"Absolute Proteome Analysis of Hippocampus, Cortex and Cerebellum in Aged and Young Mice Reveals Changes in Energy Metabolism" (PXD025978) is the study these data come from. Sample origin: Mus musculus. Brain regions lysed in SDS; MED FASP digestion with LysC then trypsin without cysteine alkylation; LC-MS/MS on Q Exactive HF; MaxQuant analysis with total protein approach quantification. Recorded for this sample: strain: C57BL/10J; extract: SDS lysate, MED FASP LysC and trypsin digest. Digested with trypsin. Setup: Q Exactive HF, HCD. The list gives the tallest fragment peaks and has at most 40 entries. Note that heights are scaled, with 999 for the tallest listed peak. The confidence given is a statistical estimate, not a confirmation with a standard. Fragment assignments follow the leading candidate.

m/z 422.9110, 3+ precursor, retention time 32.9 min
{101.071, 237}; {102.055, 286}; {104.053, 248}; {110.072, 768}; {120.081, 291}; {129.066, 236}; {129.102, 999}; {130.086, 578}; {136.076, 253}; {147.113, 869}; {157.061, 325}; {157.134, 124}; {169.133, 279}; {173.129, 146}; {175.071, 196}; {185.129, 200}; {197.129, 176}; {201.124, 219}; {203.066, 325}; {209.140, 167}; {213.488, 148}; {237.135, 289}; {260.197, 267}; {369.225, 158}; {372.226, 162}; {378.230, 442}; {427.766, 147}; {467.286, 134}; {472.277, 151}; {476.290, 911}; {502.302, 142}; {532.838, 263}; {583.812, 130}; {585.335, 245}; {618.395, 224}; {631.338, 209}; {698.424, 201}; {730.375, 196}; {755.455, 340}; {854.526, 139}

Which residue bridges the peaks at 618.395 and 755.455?
The peaks are 137.060 apart, matching histidine (H) with residue mass 137.059.

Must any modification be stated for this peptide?
No, there is none to report.

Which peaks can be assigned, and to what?
147.113 is y1 +K, 260.197 is y2 +L, 618.395 is y5 +TRT, 755.455 is y6 +H, 378.230 is y6^2, 854.526 is y7 +V, 427.766 is y7^2, 476.290 is y8^2 +P, 532.838 is y9^2 +L, 203.066 is b2 +SD, 129.102 is y1-H2O, 130.086 is y1-NH3, 369.225 is y6-H2O^2, 467.286 is y8-H2O^2, 175.071 is a2, 169.133 is int PV-CO, 197.129 is int PV, 209.140 is int VH-CO, 237.135 is int VH, 110.072 is Imm-H

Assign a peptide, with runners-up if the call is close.
SDLPVHTRTLK
Confidence: 99%